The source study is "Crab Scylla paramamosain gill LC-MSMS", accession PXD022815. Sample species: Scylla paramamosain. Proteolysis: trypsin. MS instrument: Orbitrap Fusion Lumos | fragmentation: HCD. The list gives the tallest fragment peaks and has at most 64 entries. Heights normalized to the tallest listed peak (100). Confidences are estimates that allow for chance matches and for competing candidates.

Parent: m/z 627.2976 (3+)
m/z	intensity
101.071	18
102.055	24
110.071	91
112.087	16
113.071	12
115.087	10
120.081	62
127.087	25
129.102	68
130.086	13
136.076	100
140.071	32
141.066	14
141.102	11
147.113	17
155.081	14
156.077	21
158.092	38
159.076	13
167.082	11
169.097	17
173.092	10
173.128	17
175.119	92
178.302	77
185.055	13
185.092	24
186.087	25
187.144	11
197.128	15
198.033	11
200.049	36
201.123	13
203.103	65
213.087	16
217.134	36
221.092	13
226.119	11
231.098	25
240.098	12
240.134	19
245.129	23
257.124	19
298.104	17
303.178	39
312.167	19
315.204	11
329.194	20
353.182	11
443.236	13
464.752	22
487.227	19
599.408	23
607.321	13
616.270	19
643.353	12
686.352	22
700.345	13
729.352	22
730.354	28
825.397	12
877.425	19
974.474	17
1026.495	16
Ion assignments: 175.119 y1 +R | 329.194 y3 +PG | 443.236 y4 +N | 643.353 y6 +SI | 464.752 y8^2 +RE | 686.352 y12^2 | 825.397 y14^2 +YD | 231.098 b2 +TE | 158.092 y1-17 | 312.167 y3-17 | 1026.495 y9-17 | 213.087 b2-18 | 203.103 a2 | 102.055 immonium E | 112.087 immonium R-17 | 136.076 immonium Y
Shortlist: {"TEYDNTIDRESINPGR": "90%"}
PTMs: none | Chemical formula: C77H122N24O31 | Theoretical neutral mass: 1878.8708 Da | Precursor error: +0.1 ppm | Explained intensity: 32% | Cleavages seen: 7 of 15 | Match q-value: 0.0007 | Source protein: Phosphotransferase (O3P69_000998, A0AAW0USS4) | Order taken from the database: T1-E2, Y3-D4, N5-D8, R9-E10, S11-I12, P14-G15